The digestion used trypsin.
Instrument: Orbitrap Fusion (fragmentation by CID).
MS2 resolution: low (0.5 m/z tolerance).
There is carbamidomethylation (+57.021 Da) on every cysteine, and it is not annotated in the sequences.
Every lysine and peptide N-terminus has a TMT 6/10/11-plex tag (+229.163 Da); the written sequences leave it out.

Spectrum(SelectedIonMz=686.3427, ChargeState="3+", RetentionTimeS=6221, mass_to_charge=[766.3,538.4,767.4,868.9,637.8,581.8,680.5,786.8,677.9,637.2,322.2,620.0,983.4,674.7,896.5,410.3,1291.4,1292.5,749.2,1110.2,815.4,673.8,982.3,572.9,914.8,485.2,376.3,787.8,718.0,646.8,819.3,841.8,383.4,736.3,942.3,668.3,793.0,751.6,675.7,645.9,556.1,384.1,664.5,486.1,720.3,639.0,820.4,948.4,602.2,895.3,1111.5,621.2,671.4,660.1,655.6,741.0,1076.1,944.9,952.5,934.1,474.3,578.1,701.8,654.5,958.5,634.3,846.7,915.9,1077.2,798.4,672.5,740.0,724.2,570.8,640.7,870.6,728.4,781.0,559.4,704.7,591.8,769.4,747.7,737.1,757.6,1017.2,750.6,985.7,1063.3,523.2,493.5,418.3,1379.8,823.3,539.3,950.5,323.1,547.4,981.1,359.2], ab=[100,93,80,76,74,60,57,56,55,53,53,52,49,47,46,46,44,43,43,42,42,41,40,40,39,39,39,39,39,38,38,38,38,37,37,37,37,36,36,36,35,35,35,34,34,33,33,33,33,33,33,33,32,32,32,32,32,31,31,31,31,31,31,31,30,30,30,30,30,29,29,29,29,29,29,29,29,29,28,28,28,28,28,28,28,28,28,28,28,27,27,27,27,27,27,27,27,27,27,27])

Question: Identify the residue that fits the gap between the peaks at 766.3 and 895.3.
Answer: The gap is 129.0, which matches glutamate (E), residue mass 129.0.

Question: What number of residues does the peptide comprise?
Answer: Length: 15 residues.

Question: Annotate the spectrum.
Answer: y2 322.2, y3 485.2, y4 556.1, y6 766.3, y7 895.3, y8 982.3, y9 1110.2, y10^2 620.0, y11^2 655.6, b1 359.2, b5 819.3, b7^2 538.4, b8^2 581.8, b9 1291.4, b11^2 751.6, b12^2 786.8, b14^2 942.3, parent-H2O^3 680.5, b9 iso1 1292.5

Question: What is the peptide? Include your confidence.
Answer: EPYEAQQSEPIAYFR, probability 99%

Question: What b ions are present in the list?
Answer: b1, b5, b7, b8, b9, b11, b12 and b14.